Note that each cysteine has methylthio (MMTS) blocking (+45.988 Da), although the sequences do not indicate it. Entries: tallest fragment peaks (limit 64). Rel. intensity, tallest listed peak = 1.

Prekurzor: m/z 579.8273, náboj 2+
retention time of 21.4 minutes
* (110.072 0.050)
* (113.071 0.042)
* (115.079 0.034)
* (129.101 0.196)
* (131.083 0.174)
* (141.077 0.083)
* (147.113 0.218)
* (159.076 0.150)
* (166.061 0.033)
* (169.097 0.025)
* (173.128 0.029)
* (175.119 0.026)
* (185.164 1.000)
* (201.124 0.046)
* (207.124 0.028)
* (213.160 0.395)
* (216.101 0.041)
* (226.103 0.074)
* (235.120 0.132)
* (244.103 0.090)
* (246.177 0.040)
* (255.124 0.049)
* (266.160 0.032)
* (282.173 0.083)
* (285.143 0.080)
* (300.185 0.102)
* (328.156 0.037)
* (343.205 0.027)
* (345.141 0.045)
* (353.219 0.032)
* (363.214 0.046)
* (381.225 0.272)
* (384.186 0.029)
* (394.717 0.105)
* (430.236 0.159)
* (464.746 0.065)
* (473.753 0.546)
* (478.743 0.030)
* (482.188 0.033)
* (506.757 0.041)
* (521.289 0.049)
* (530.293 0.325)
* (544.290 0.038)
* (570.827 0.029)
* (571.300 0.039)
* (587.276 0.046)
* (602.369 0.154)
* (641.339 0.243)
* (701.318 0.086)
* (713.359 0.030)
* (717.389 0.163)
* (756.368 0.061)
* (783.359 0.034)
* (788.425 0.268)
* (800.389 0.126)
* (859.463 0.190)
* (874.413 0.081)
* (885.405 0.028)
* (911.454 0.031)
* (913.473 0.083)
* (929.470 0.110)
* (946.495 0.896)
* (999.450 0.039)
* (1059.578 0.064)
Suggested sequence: VLSAADKNNVK, probability 0.99
Modifications: none; Monoisotopic mass: 1157.6404 Da; Backbone bonds with an ion: 7 of 10; Observed mass: 1157.640 Da; Residues the ladder does not order: D6-N9
Marked peaks: 185.16 = a2 | 946.50 = y9 | 473.75 = y9(2+) | 213.16 = b2 | 530.29 = y10(2+) | 788.43 = y7 | 147.11 = y1 | 129.10 = y1-H2O | 859.46 = y8 | 717.39 = y6 | 430.24 = y8(2+) | 929.47 = y9-NH3 | 394.72 = y7(2+) | 913.47 = b9 | 464.75 = y9-H2O(2+) | 1059.58 = y10 | 521.29 = y10-H2O(2+) | 201.12 = int(LS) | 345.14 = int(SAAD) | 353.22 = b4-H2O | 173.13 = int(LS-CO) | 570.83 = p-H2O(2+)
Likely co-fragmented peptide: GTNEDPYPHK (2+), giving 159.08 = b2 | 381.23 = y3 | 544.29 = y4 | 641.34 = y5 | 756.37 = y6 | 885.41 = y7 | 999.45 = y8

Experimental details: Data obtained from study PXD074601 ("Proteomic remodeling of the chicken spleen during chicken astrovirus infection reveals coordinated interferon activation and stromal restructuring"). The sample analysed here came from Gallus gallus. The sample was digested using trypsin. Spectra were acquired on Q Exactive.